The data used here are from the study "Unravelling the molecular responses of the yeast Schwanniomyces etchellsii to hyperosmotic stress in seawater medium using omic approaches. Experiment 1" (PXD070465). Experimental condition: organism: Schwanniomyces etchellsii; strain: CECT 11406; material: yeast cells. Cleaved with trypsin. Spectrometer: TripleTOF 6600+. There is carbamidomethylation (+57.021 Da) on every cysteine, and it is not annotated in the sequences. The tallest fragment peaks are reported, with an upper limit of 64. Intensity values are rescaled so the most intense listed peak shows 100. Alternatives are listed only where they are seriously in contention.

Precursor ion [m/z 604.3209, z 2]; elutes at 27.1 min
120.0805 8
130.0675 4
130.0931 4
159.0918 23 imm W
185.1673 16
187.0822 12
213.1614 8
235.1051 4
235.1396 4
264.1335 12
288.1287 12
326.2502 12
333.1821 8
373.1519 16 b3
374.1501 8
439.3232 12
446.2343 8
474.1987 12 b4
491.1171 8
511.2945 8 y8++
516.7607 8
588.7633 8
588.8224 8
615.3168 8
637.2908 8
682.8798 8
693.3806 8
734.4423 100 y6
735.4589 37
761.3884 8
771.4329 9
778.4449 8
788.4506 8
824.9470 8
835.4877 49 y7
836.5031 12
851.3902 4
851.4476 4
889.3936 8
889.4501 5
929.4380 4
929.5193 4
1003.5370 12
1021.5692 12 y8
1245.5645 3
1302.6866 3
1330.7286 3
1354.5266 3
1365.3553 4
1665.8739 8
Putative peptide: DAWTPIYTLK
P(correct): 0.90
PTMs: none | Calculated mass: 1206.6285 Da | Intensity explained: 38% | Bonds covered: 3 of 9 | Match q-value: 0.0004 | Measured neutral mass: 1206.627 Da